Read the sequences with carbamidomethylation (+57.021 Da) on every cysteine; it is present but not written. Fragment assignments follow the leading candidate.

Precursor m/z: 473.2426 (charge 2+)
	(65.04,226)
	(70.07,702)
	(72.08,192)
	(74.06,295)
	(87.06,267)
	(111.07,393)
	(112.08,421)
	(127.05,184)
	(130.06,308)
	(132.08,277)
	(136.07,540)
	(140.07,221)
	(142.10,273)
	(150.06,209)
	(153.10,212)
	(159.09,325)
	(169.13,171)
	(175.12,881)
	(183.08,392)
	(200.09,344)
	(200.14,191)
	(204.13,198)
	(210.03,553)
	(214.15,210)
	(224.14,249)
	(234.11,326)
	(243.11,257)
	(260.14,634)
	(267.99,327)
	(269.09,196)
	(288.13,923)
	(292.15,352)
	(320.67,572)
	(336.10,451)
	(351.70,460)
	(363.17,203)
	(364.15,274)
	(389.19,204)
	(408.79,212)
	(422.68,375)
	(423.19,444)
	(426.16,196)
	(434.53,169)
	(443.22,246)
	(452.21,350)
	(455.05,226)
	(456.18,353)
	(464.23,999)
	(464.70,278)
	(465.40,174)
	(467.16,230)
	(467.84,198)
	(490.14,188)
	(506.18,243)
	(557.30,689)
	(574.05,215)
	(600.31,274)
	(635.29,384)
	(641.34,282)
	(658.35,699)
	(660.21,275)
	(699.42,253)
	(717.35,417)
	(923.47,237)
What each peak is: 175.12 is y1 +R, 557.30 is y5, 658.35 is y6 +T, 288.13 is b2 +TW, 443.22 is y4-NH3, 320.67 is y6-H2O++, 74.06 is a1, 260.14 is a2, 464.23 is p-H2O++, 70.07 is Imm-P, 72.08 is Imm-V, 112.08 is Imm-R-NH3, 159.09 is Imm-W
Candidate: TWTPVGER - 90%
Mods: none
Formula: C42H64N12O13
Calculated mass: 944.4716 Da
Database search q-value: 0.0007
From protein: Citrate synthase (gltA, I3RAN4)
Position in protein: 370-377
Observed mass: 944.471 Da

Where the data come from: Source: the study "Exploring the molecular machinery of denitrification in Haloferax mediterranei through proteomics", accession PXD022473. Taxon: Haloferax mediterranei ATCC 33500. Sample conditions: strain: R-4 (ATCC 33500); material: membrane fraction (detergent micelles); genotype: wild type; treatment: anaerobic with 50 mM nitrate (denitrifying); time: 6 days anaerobic incubation; medium: 20% salt water with 0.5% yeast extract; extract: Triton X-100 solubilised membrane proteins; method: reversed-phase peptide LC, positive ESI QTOF, Auto MS/MS. Digestion was done with trypsin. How were the ions fragmented? By CID.